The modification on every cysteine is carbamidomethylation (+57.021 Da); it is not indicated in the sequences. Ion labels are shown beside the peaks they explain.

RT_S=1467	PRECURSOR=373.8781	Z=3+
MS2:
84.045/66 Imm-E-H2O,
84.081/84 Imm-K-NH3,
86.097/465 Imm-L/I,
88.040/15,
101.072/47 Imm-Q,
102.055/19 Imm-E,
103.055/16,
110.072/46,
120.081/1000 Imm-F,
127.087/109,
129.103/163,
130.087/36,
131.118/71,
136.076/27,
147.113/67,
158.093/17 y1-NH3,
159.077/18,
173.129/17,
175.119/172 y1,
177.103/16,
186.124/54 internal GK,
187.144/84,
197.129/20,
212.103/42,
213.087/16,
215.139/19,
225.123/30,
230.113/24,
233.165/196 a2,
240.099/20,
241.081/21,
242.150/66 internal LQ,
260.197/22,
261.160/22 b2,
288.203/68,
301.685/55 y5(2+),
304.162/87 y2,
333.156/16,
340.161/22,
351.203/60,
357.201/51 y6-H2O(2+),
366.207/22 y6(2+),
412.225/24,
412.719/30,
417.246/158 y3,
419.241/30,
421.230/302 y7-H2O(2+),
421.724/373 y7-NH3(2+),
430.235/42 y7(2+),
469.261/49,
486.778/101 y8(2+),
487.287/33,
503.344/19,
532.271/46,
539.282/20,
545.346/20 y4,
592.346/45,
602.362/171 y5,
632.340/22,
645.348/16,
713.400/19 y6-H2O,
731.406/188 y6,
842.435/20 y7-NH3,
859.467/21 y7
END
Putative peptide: FLQEGKIER, 0.99
Chemical formula: C50H82N14O15 | Calculated monoisotopic mass: 1118.6084 Da | Precursor mass error: +3.6 ppm | Matched intensity: 73% | Backbone bonds with an ion: 8 of 8 | Order taken from the database: none

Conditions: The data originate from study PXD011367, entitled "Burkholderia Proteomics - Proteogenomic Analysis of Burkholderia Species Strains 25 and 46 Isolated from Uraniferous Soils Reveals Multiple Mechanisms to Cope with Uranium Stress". The specimen is from Burkholderia sp. H5.7(2011). Conditions of this sample: strain: SRS-46; genome: SAMN08567954; material: cells; treatment: untreated (no uranium); dose: 0 µM uranium; time: 1 day; medium: 4 M medium with 0.04% yeast extract. The digesting enzyme was trypsin. MS used: Q Exactive.